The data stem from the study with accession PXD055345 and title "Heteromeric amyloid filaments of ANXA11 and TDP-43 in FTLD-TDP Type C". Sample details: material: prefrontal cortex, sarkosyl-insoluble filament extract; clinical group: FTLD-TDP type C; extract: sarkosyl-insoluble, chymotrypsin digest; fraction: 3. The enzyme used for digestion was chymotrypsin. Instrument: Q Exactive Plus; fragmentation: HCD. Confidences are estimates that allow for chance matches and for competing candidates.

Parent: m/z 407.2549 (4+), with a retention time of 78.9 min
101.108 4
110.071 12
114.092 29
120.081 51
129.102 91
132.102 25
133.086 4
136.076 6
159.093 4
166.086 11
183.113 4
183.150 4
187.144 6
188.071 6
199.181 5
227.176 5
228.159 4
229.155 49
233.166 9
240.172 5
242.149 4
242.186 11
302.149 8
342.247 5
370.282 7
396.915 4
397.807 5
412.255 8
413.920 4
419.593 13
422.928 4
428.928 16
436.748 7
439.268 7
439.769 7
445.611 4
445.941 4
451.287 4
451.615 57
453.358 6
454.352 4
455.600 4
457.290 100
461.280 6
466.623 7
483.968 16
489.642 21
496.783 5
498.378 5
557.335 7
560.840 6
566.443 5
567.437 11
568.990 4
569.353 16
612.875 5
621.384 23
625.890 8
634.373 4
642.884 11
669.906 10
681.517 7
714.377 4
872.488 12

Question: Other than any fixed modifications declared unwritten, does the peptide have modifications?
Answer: No modification to report.

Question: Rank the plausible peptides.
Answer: KKLKPGLEKDFLPL
Confidence: almost certain
Other contenders: none

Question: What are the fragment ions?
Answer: 132.102 = y1, 229.155 = y2, 129.102 = b2++, 370.282 = b3, 498.378 = b4, 569.353 = b10++, 642.884 = b11++, 428.928 = b11+++, 466.623 = b12+++, 114.092 = y1-H2O, 240.172 = b2-NH3, 560.840 = b10-NH3++, 634.373 = b11-NH3++, 101.108 = a1, 120.081 = immonium F

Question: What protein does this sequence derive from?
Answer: 2',3'-cyclic-nucleotide 3'-phosphodiesterase (CNP, P09543), residues 175 to 188.

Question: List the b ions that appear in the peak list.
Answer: b2, b3, b4, b10, b11 and b12.